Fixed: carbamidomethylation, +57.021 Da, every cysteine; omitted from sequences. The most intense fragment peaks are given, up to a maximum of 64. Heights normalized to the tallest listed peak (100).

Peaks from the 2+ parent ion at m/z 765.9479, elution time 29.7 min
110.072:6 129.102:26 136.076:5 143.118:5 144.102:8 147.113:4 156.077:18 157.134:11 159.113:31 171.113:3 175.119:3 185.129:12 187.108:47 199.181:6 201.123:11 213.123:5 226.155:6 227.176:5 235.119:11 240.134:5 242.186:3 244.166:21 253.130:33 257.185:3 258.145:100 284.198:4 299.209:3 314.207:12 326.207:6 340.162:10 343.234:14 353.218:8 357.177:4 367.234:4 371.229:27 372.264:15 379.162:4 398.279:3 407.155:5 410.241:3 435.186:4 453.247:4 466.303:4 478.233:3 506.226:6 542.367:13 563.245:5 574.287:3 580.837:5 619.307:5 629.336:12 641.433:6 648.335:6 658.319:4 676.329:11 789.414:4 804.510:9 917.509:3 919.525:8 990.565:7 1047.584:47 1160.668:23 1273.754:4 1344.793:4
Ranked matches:
* SVALLGADYVGLKPK: confident
Modifications: none | Explained intensity: 70% | Backbone bonds with an ion: 11 of 14 | Neutral mass: 1529.881 Da
Fragment matches:
m/z 258.145: b3
m/z 187.108: b2
m/z 1047.584: y10
m/z 159.113: a2
m/z 371.229: b4
m/z 129.102: y1-H2O
m/z 1160.668: y11
m/z 244.166: y2
m/z 372.264: y3
m/z 343.234: a4
m/z 542.367: y5
m/z 185.129: int AL
m/z 157.134: int AL-CO
m/z 919.525: y8
m/z 353.218: b4-H2O
m/z 990.565: y9
m/z 199.181: int LL-CO
m/z 226.155: y2-H2O
m/z 641.433: y6
m/z 143.118: int VA-CO
m/z 580.837: y11²⁺
m/z 407.155: int GADY
m/z 136.076: Y immonium
m/z 240.134: b3-H2O
m/z 227.176: int LL
m/z 357.177: int LGAD
m/z 1344.793: y13
m/z 435.186: int DYVG
m/z 147.113: y1
m/z 1273.754: y12
m/z 284.198: int VAL
m/z 466.303: b5-H2O
m/z 299.209: int GLK
m/z 242.186: int LK
m/z 171.113: int VA
m/z 398.279: int VGLK

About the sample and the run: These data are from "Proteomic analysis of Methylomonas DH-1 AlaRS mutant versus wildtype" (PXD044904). Sample: Methylomonas sp. The sample: strain: DH-1; material: cells; medium: nitrate mineral salts medium with 20% methane. Cleaved with trypsin. Spectra were acquired by HCD fragmentation; the instrument was Q Exactive Plus.